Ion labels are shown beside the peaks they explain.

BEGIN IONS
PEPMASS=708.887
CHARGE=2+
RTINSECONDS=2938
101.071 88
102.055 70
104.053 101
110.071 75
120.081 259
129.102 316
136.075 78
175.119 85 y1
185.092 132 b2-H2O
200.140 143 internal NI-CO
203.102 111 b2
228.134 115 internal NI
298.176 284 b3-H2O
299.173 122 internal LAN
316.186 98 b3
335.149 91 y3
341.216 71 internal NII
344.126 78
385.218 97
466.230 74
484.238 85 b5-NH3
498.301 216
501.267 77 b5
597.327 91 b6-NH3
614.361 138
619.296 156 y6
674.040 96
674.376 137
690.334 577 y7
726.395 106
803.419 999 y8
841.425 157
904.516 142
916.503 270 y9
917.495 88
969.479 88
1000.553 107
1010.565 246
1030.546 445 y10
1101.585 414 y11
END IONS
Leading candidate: TTLANIIANAVGCR (prob. 99%)
PTMs: none
Formula: C59H105N19O19S
Theoretical neutral mass: 1415.7555 Da
Share of listed intensity explained: 61%
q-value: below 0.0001
Protein: Holliday junction branch migration complex subunit RuvB (ruvB, B2UPI9)
Protein positions: 67-80
Protein's organism: Akkermansia muciniphila
Precursor neutral mass: 1415.759 Da
Order not shown by the fragments: N9-V11, G12-C13

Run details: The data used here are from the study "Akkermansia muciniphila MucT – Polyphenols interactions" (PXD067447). The biological source of the sample is Akkermansia muciniphila ATCC BAA-835. Sample details: strain: MucT (ATCC BAA-835); material: cells; medium: basal medium; treatment: vehicle control; time: 12 h. Digestion protease: trypsin. Peptides were fragmented with HCD and the spectra were recorded on Orbitrap Exploris 480.